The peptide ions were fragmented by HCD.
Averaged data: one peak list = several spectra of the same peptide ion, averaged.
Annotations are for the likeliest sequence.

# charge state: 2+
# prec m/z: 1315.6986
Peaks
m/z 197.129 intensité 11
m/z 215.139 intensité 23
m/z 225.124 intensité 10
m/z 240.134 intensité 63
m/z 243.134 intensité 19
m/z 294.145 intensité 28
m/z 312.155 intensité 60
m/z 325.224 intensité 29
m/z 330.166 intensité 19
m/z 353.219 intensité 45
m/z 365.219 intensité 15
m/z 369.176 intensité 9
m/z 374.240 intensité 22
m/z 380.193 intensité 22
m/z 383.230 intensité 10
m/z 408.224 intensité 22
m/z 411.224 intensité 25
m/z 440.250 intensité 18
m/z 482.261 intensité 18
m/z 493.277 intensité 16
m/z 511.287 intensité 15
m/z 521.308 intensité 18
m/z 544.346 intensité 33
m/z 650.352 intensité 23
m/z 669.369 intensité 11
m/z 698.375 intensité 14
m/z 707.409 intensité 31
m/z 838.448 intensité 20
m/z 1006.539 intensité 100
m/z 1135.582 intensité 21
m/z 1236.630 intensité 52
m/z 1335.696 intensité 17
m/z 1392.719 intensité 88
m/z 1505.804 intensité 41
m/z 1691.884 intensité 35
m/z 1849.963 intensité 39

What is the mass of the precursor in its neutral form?
Computed: 2629.383 Da. Method: (m/z − 1.00728) × 2.

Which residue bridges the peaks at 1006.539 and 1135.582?
The gap amounts to 129.043; the matching residue is glutamate (E) at residue mass 129.043.

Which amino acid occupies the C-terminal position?
Residue: lysine (K).

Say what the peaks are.
374.240  y3
544.346  y5
707.409  y6
838.448  y7
1006.539  y9
1135.582  y10
1236.630  y11
1335.696  y12
1392.719  y13
1505.804  y14
1691.884  y15
1849.963  y17
243.134  b2
330.166  b3
225.124  b2-H2O
312.155  b3-H2O
411.224  b4-H2O
650.352  b7-H2O
215.139  a2
197.129  int. VP
240.134  int. PAA
353.219  int. PAAI
440.250  int. PAAIS
511.287  int. PAAISA

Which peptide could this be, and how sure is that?
  EISVPAAISAWLGVTEPAMYGINLK: 0.99

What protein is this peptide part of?
PTS system trehalose-specific EIIBC component (treB, P36672), residues 370 to 394.

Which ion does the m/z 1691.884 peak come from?
At m/z 1691.884 the ion is y15, which denotes the last 15 residues (WLGVTEPAMYGINLK), charge 1+.

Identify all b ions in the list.
b2 and b3.

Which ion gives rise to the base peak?
The signal at m/z 1006.539 is annotated y9: the last 9 residues (PAMYGINLK), charge 1+.